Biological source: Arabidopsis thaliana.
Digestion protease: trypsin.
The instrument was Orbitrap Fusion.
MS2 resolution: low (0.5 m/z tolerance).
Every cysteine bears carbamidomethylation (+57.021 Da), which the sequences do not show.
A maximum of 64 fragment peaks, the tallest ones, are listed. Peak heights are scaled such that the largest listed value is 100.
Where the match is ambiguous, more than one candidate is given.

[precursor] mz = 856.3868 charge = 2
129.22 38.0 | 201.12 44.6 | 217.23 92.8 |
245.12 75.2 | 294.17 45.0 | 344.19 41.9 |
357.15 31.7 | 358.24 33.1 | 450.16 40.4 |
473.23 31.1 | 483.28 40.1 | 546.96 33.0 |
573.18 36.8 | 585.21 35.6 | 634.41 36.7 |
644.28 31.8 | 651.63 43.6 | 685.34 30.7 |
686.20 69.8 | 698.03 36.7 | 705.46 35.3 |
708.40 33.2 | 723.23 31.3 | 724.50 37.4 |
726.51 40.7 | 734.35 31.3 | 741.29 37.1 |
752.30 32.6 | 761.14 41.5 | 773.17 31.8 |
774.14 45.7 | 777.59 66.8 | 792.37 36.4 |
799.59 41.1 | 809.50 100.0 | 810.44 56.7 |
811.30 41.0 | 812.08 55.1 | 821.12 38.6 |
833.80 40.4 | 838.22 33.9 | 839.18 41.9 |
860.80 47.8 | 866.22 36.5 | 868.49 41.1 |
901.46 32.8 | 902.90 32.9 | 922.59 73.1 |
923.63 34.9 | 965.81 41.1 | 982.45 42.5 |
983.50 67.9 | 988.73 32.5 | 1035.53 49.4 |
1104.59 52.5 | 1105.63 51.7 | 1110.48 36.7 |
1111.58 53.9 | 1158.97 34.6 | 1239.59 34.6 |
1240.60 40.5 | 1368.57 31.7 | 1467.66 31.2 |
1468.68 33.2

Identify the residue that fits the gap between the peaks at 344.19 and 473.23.
gap=129.04; residue=glutamate (E); residue mass=129.04

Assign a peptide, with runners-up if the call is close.
MLVEEQNCEEGVFK [99%]

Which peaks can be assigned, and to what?
mz,ion
217.23,a2
245.12,b2
294.17,y2
344.19,b3
450.16,y4
473.23,b4
708.40,y6
734.35,y12^2
868.49,y7
982.45,y8
1110.48,y9
1239.59,y10
1368.57,y11
1467.66,y12
1468.68,y12 13C

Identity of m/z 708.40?
m/z: 708.40 | Ion: y6 | Description: the last 6 residues (EEGVFK), charge 1+